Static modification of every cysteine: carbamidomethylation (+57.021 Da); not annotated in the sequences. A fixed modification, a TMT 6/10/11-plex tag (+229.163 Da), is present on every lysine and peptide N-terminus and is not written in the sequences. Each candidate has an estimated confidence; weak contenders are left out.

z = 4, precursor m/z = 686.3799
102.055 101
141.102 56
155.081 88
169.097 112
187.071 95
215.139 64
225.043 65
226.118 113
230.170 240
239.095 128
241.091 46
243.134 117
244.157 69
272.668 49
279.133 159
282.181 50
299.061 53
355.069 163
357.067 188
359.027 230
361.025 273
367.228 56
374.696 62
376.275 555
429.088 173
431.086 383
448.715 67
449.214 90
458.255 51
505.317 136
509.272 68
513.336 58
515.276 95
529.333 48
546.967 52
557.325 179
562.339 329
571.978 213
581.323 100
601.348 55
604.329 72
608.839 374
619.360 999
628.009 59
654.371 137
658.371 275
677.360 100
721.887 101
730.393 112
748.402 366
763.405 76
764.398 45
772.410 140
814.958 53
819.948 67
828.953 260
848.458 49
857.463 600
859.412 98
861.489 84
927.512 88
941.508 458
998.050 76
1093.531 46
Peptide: HVDYDKPETLGPALEGGEK [0.99]
PTMs: only the fixed ones
Theoretical neutral mass: 2741.4844 Da
Explained intensity: 68%
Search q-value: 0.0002
Source protein: SDR family oxidoreductase (E8L03_11170, A0ABX6NFR1)
Measured neutral mass: 2741.490 Da
Order taken from the database: V2-D3, Y4-D5, P7-E8
Labelled peaks: 376.275 y1; 505.317 y2; 562.339 y3; 619.360 y4; 748.402 y5; 861.489 y6; 367.228 b1; 581.323 b3; 859.412 b5; 608.839 b6(2+); 721.887 b8(2+); 772.410 b9(2+); 515.276 b9(3+); 828.953 b10(2+); 857.463 b11(2+); 571.978 b11(3+); 604.329 b12(3+); 941.508 b13(2+); 628.009 b13(3+); 998.050 b14(2+); 244.157 y2-H2O(2+); 272.668 y3-H2O(2+); 601.348 y4-H2O; 730.393 y5-H2O; 458.255 y7-NH3(2+); 763.405 b9-H2O(2+); 819.948 b10-H2O(2+); 848.458 b11-H2O(2+); 141.102 int(PA-CO); 155.081 int(GP); 169.097 int(PA); 187.071 int(EG); 215.139 int(TL); 226.118 int(GPA); 243.134 int(LE); 282.181 int(PAL); 102.055 immonium E; 230.170 tag ion

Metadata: Sampled organism(s): Oceanidesulfovibrio marinus. Recorded for this sample: run type: fraction series; strain: CS1; material: cells. Digestion protease: trypsin. Data were collected with HCD fragmentation on Q Exactive Plus.